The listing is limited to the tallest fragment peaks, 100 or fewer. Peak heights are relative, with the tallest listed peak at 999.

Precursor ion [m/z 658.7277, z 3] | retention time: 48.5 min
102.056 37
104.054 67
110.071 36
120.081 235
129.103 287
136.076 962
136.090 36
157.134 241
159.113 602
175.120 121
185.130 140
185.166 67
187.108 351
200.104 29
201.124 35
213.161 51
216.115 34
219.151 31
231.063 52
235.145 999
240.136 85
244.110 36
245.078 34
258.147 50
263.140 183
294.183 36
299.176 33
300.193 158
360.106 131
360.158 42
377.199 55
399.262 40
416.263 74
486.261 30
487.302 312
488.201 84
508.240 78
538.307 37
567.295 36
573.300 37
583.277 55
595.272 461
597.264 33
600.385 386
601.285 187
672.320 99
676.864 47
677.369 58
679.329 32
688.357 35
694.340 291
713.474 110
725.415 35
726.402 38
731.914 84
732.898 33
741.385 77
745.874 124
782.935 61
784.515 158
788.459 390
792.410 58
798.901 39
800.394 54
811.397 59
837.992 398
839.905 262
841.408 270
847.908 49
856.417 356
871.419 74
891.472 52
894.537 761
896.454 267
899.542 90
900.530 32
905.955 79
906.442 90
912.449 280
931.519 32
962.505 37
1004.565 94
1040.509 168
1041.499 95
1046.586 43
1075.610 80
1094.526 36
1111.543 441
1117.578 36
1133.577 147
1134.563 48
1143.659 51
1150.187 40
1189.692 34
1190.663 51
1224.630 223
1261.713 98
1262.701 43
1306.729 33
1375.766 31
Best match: SVLVIRYPFDALLAQLR
Confidence: near certain
Mass error: +7.6 ppm; Cleavages seen: 13 of 16; Protein: Uncharacterized protein (DVU_2464, Q728Y8); Observed mass: 1973.161 Da; Residues whose order the peaks leave open: S1-V2, P8-F9, Q15-L16
Matched peaks: 175.120 y1 | 416.263 y3 | 487.302 y4 | 600.385 y5 | 713.474 y6 | 784.515 y7 | 899.542 y8 | 1143.659 y10 | 1306.729 y11 | 731.914 y12++ | 788.459 y13++ | 837.992 y14++ | 894.537 y15++ | 187.108 b2 | 300.193 b3 | 399.262 b4 | 1190.663 b10 | 1261.713 b11 | 900.530 b16++ | 136.090 y2-NH3++ | 159.113 a2 | 157.134 int. AL-CO | 185.130 int. AL | 185.166 int. VL-CO | 200.104 int. AQ | 213.161 int. VL | 360.158 int. PFD | 120.081 imm. F | 136.076 imm. Y

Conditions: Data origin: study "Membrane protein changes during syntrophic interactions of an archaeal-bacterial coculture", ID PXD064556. The study's record names Nitratidesulfovibrio vulgaris str. Hildenborough and Methanococcus maripaludis S2. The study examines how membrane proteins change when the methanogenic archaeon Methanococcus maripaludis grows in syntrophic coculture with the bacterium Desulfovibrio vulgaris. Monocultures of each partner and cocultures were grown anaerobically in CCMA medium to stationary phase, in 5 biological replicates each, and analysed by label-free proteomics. The sample: material: whole cells; medium: CCMA medium, anaerobic, 37 °C; time: stationary phase. Digestion protease: trypsin. The peptide ions were fragmented by HCD; the mass spectrometer was Orbitrap Exploris 480.